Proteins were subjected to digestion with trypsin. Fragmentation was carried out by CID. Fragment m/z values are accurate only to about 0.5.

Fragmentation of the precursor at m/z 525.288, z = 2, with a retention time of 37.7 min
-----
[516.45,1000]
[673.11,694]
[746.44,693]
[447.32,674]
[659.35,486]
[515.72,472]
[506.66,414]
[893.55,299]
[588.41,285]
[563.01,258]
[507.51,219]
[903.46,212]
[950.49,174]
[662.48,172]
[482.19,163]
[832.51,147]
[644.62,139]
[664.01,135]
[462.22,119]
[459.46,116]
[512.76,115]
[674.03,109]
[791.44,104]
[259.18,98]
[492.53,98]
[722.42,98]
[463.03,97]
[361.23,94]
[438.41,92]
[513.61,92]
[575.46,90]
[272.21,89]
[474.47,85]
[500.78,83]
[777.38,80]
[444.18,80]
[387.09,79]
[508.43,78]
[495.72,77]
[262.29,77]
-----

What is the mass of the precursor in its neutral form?
Subtract 1.00728 from the m/z and multiply the result by 2: 1048.561 Da.

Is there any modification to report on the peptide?
Negative.

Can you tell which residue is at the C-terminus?
That is lysine (K).

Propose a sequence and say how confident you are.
{"VGFSAEQIAK": 0.99}

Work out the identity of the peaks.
{"516.45": "precursor-18^2", "746.44": "y(7)", "447.32": "y(8)^2", "659.35": "y(6)", "893.55": "y(8)", "588.41": "y(5)", "903.46": "b(9)", "950.49": "y(9)", "832.51": "b(8)", "462.22": "b(5)", "459.46": "y(4)", "444.18": "b(5)-18"}

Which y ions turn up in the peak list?
y4, y5, y6, y7, y8 and y9.

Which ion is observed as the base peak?
mz=516.45; ion=precursor-18^2; description=the whole peptide after loss of water